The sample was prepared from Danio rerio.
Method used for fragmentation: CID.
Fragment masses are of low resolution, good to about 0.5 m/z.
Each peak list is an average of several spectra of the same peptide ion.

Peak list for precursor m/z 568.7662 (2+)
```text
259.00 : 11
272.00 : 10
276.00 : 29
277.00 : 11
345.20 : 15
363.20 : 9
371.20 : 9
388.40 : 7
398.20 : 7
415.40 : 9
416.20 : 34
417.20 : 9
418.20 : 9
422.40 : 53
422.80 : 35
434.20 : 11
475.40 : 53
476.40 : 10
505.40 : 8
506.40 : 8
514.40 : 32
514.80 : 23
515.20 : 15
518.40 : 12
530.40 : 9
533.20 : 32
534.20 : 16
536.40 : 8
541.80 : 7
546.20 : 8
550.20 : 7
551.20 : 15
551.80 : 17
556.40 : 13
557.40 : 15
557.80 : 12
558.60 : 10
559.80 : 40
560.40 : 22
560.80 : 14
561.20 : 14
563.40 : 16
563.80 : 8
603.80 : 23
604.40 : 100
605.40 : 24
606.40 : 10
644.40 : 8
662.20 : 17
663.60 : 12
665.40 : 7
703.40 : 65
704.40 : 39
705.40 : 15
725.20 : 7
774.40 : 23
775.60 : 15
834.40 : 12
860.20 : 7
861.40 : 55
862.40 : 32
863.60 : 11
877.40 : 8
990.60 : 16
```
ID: DC[+57.0215]SAVESQLK
Assignment confidence: almost certain
Formula: C45H77N13O19S | Theoretical neutral mass: 1135.5179 Da | Explained intensity: 55% | Bond coverage: 8 of 9
Peak identities: 388.40 [y3], 475.40 [y4], 604.40 [y5], 703.40 [y6], 774.40 [y7], 861.40 [y8], 276.00 [b2], 363.20 [b3], 434.20 [b4], 533.20 [b5], 662.20 [b6], 877.40 [b8], 990.60 [b9], 371.20 [y3-NH3], 345.20 [b3-H2O], 416.20 [b4-H2O], 644.40 [b6-H2O], 860.20 [b8-NH3], 559.80 [precursor-H2O²⁺], 417.20 [b4-H2O 13C], 476.40 [y4 13C], 605.40 [y5 13C], 704.40 [y6 13C], 775.60 [y7 13C], 862.40 [y8 13C]